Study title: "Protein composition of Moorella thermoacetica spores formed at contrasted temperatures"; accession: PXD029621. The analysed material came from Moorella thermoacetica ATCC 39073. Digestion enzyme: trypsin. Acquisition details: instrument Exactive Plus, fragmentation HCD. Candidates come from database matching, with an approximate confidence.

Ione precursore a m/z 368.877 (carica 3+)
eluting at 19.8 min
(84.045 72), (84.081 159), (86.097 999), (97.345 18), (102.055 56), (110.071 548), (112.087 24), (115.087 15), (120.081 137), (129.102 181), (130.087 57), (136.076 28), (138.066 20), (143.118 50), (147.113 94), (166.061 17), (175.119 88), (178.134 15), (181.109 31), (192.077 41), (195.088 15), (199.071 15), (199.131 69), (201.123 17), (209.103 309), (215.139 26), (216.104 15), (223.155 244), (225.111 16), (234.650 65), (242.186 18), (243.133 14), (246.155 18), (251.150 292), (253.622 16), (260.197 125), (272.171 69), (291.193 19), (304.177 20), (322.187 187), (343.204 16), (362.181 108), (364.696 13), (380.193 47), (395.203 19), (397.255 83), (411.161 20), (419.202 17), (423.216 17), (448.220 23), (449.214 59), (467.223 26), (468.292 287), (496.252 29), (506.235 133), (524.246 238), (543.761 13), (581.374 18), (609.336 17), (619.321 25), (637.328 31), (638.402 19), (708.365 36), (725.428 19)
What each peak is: 84.045 E-H2O immonium, 84.081 K-NH3 immonium, 86.097 L/I immonium, 102.055 E immonium, 110.071 H immonium, 129.102 y(1)-H2O, 130.087 y(1)-NH3, 147.113 y(1), 181.109 internal AH-CO, 199.131 y(3)++, 209.103 internal AH, 215.139 internal IE-CO, 223.155 a(2), 225.111 b(4)-H2O++, 234.650 y(4)++, 242.186 y(2)-H2O, 243.133 internal IE, 251.150 b(2), 253.622 b(5)-H2O++, 260.197 y(2), 291.193 y(5)++, 322.187 internal IAH, 362.181 b(3)-H2O, 380.193 b(3), 397.255 y(3), 423.216 b(8)++, 449.214 b(4)-H2O, 467.223 b(4), 468.292 y(4), 496.252 a(5), 506.235 b(5)-H2O, 524.246 b(5), 581.374 y(5), 609.336 a(6), 619.321 b(6)-H2O, 637.328 b(6), 638.402 y(6), 708.365 b(7), 725.428 y(7)
Best hit: HIESGIAHIK
Conf.: 99%
PTMs: none | Formula: C49H81N15O14 | Calculated mass: 1103.6087 Da | Intensity explained: 87% | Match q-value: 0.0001 | Source protein: Small ribosomal subunit protein uS11 (rpsK, Q2RFS4) | Species: Moorella thermoacetica | Precursor neutral mass: 1103.609 Da